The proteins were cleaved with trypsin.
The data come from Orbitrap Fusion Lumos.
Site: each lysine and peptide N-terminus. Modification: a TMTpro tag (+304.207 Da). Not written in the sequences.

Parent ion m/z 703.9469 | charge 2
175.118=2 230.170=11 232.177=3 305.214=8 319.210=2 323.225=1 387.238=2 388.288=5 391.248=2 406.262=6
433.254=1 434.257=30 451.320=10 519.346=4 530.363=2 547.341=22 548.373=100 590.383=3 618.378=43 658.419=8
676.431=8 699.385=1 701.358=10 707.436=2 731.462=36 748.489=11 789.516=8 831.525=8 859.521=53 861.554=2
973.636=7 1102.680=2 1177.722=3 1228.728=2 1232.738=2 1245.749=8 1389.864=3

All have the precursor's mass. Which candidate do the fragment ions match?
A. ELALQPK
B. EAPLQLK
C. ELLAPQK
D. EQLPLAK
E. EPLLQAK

A (ELALQPK). Matched b and y ion counts: 10 for A, 3 for B, 6 for C, 3 for D and 3 for E.

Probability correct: 99%
Peak labels:
tag ion	305.21
a1	406.26
b1	434.26
y1	451.32
a2	519.35
y2-H2O	530.36
b2	547.34
y2	548.37
a3	590.38
b3	618.38
y3-H2O	658.42
y3	676.43
b4	731.46
y4	789.52
a5	831.53
b5	859.52
y6	973.64